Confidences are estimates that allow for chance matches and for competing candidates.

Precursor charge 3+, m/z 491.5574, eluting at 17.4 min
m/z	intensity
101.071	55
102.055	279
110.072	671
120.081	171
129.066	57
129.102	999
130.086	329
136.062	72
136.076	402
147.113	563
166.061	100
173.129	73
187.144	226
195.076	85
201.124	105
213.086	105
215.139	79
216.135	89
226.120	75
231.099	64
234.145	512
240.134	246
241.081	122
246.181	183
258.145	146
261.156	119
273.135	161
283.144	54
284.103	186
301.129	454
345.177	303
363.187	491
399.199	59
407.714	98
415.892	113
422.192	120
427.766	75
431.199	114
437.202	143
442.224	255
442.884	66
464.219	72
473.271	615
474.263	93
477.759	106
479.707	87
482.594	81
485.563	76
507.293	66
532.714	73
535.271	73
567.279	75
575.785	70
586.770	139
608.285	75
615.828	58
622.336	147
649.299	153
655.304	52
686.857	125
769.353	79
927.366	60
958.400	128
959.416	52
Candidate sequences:
- EEEM[Oxidation]RQM[Oxidation]FVNK (65%)
- VSFENM[Oxidation]TVGEESK (10%)
Another sequence also explains some of the peaks.
Neutral mass: 1471.650 Da
Annotation (first sequence): 129.102 [y1-H2O], 147.113 [y1], 130.086 [y1-NH3], 102.055 [a1], 120.081 [immonium F], 241.081 [b2-H2O], 261.156 [y2], 507.293 [y4], 231.099 [a2], 101.071 [immonium Q]

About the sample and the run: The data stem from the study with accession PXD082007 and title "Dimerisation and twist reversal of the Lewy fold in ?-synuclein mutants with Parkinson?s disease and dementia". This one is from Homo sapiens. Conditions of this sample: material: brain; extract: sarkosyl-insoluble fraction; clinical group: Parkinson's disease; method: label-free LC-MS/MS, Q Exactive Plus. The protein sample was treated with trypsin for digestion. Ion dissociation was performed by HCD.